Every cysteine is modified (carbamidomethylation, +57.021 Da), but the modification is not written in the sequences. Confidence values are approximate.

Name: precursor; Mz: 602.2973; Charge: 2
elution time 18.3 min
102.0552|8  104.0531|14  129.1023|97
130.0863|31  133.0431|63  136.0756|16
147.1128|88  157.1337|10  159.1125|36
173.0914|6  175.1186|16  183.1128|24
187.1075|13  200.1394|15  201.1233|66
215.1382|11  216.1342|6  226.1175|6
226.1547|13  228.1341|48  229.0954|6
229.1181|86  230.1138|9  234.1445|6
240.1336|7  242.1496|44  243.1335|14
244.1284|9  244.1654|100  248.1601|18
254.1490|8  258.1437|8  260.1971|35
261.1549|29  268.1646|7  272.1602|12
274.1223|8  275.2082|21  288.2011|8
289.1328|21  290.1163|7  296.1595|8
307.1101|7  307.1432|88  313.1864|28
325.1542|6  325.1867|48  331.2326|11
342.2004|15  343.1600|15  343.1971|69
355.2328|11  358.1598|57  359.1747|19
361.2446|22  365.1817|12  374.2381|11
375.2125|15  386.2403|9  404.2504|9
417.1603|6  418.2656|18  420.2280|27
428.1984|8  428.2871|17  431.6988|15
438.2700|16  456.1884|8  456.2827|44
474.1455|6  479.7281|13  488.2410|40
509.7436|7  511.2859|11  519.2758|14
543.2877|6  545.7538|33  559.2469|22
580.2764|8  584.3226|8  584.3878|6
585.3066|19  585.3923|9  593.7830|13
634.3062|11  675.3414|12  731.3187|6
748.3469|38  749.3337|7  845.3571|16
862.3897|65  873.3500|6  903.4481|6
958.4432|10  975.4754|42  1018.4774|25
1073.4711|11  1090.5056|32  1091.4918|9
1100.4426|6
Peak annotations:
y1-H2O 129.1023
y1 147.1128
b2 229.1181
a2 201.1233
y7 862.3897
y8 975.4754
y8++ 488.2410
y6 748.3469
y9++ 545.7538
y9 1090.5056
y1-NH3 130.0863
y2 275.2082
y7-NH3 845.3571
b3 342.2004
internal-DLN 343.1600
y7++ 431.6988
y4 519.2758
precursor-NH3++ 593.7830
y8-NH3++ 479.7281
y9-NH3 1073.4711
y5 634.3062
y8-NH3 958.4432
y3 404.2504
y3-H2O 386.2403
E immonium 102.0552
y6-NH3 731.3187
internal-NDDE 474.1455
Sequences that fit:
* LDLNNDDEKK, firm
Modified residues: none
Elemental formula: C49H82N14O21
Error: +1.8 ppm
Explained intensity: 37%
Bonds covered: 9 of 9
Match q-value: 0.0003
Source protein: Uncharacterized protein (AXG93_4123s1120, A0A176WJL1)

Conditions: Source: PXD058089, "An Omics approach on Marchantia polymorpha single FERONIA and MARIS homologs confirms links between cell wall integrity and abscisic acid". Sample organism: Marchantia polymorpha. The sample was digested using trypsin. Instrument: Q Exactive Plus; fragmentation: HCD.